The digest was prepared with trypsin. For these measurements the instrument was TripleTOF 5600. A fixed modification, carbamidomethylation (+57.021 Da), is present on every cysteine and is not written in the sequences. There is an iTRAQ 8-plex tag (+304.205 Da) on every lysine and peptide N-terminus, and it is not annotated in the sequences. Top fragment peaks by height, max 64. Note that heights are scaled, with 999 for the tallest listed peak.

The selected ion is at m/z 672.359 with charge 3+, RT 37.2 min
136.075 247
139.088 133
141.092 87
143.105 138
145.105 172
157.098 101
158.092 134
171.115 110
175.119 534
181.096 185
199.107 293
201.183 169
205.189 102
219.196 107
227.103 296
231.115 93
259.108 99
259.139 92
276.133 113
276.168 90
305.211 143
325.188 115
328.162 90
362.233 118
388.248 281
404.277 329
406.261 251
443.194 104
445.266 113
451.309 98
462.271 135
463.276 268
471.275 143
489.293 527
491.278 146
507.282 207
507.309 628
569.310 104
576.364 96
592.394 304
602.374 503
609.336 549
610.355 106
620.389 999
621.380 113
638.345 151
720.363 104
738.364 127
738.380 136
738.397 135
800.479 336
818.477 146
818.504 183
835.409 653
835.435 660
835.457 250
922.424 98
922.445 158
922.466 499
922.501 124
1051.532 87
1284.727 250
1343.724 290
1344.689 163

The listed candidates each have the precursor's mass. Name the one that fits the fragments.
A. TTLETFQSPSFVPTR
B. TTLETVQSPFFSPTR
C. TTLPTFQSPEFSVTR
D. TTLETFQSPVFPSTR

TTLPTFQSPEFSVTR, candidate C. b and y ions that find a matching peak: 5 for A, 5 for B, 11 for C and 5 for D.

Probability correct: 0.99
Identified fragments: 175.119 [y1], 276.168 [y2], 462.271 [y4], 609.336 [y5], 738.380 [y6], 835.435 [y7], 922.466 [y8], 406.261 [b1], 507.309 [b2], 620.389 [b3], 818.504 [b5], 158.092 [y1-NH3], 259.139 [y2-NH3], 720.363 [y6-H2O], 489.293 [b2-H2O], 602.374 [b3-H2O], 800.479 [b5-H2O], 592.394 [a3], 171.115 [internal-PT-CO], 181.096 [internal-PT-H2O], 199.107 [internal-PT], 227.103 [internal-PE], 276.133 [internal-FQ], 305.211 [tag ion]